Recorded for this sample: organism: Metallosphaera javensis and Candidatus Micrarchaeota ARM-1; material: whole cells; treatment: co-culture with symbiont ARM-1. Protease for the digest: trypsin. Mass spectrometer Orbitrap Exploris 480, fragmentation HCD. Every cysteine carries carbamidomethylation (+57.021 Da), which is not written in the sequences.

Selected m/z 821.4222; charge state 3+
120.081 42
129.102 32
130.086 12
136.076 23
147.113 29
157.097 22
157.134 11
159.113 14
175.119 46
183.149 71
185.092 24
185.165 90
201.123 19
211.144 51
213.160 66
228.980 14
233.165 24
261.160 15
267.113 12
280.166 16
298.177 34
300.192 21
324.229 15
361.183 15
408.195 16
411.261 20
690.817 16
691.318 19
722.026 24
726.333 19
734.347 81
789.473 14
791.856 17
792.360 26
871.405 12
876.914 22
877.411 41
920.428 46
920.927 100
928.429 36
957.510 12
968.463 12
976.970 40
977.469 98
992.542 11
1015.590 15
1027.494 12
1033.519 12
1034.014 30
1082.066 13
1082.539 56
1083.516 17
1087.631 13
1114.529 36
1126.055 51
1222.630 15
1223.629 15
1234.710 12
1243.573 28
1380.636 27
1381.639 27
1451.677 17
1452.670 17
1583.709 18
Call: VLSPILSGIMAHESVGHPFEADR
Confidence: secure
Modifications: none
Calculated mass: 2461.2424 Da
Precursor error: +1.0 ppm
Explained intensity: 58%
Bond coverage: 17 of 22
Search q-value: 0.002
Order not fixed by the main ion series: V1-L2, G8-I9, P18-E20, A21-D22
Explained peaks:
120.081 42 immonium F
129.102 32 unassigned
130.086 12 unassigned
136.076 23 unassigned
147.113 29 unassigned
157.097 22 unassigned
157.134 11 unassigned
159.113 14 unassigned
175.119 46 y1
183.149 71 unassigned
185.092 24 unassigned
185.165 90 a2
201.123 19 unassigned
211.144 51 unassigned
213.160 66 b2
228.980 14 unassigned
233.165 24 unassigned
261.160 15 unassigned
267.113 12 unassigned
280.166 16 internal LSP-18
298.177 34 internal LSP
300.192 21 b3
324.229 15 internal PIL
361.183 15 y3
408.195 16 unassigned
411.261 20 internal LSPI
690.817 16 y12(2+)
691.318 19 y12(2+) isotope
722.026 24 unassigned
726.333 19 y13(2+)
734.347 81 y6
789.473 14 unassigned
791.856 17 y14(2+)
792.360 26 y14(2+) isotope
871.405 12 y7
876.914 22 y16(2+)
877.411 41 y16(2+) isotope
920.428 46 y17(2+)
920.927 100 y17(2+) isotope
928.429 36 y8
957.510 12 unassigned
968.463 12 y18-17(2+)
976.970 40 y18(2+)
977.469 98 unassigned
992.542 11 unassigned
1015.590 15 unassigned
1027.494 12 y9
1033.519 12 y19(2+)
1034.014 30 y19(2+) isotope
1082.066 13 unassigned
1082.539 56 unassigned
1083.516 17 unassigned
1087.631 13 unassigned
1114.529 36 y10
1126.055 51 unassigned
1222.630 15 unassigned
1223.629 15 unassigned
1234.710 12 unassigned
1243.573 28 y11
1380.636 27 y12
1381.639 27 y12 isotope
1451.677 17 y13
1452.670 17 y13 isotope
1583.709 18 unassigned